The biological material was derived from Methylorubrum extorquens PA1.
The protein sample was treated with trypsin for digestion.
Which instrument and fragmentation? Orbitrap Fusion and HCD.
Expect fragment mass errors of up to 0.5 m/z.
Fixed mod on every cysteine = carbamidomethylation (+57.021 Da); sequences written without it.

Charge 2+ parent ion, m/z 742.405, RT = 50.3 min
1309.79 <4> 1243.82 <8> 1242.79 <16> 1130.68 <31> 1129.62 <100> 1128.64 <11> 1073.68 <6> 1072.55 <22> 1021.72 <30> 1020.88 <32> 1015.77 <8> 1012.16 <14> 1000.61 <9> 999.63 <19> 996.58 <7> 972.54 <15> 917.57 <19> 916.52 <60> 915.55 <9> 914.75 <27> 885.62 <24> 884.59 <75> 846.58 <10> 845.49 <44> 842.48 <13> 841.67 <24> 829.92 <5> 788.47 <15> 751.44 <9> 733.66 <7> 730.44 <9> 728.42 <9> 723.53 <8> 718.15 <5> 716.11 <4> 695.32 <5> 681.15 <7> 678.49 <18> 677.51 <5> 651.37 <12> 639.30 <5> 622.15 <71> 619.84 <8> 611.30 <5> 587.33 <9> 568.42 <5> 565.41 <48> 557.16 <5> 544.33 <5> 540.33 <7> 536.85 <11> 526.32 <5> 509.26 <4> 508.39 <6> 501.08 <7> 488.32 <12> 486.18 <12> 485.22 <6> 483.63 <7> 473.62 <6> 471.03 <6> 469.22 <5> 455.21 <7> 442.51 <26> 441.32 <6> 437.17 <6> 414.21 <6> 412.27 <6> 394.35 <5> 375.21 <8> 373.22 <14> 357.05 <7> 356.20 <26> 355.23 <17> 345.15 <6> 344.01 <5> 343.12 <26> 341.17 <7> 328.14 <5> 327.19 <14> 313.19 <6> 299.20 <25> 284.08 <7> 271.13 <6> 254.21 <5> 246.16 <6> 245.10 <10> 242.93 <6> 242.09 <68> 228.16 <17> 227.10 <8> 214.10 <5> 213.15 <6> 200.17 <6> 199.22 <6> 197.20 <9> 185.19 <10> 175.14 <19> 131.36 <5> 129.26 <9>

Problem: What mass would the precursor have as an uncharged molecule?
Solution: 1482.795 Da = 2 × (m/z − 1.00728).

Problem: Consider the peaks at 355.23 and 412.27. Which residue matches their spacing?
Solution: The interval measures 57.04 and matches glycine (G), residue mass 57.02.

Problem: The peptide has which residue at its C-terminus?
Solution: Arginine, R.

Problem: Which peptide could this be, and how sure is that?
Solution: GAIIGGVAGHYLAER
Certainty: 0.98

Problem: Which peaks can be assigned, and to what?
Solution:
175.14,y1
242.09,b3
327.19,a4
355.23,b4
375.21,y3
394.35,b5-H2O
412.27,b5
441.32,a6
469.22,b6
488.32,y4
508.39,y9^2+
536.85,y10^2+
565.41,y11^2+
568.42,b7
622.15,y12^2+
639.30,b8
651.37,y5
678.49,y13^2+ or b9-H2O
788.47,y6
845.49,y7
846.58,y7 isotope
916.52,y8
917.57,y8 isotope
996.58,b11
1072.55,y10
1073.68,y10 isotope
1129.62,y11
1130.68,y11 isotope
1242.79,y12
1243.82,y12 isotope
1309.79,b14

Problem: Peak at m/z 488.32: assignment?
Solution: That peak, m/z 488.32, is y4: the last 4 residues (LAER), charge 1+.

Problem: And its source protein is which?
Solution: 17 kDa surface antigen (TK0001_1933, A0A2N9AMI0), residues 29 to 43 (not unique: other genes encoding it, 1).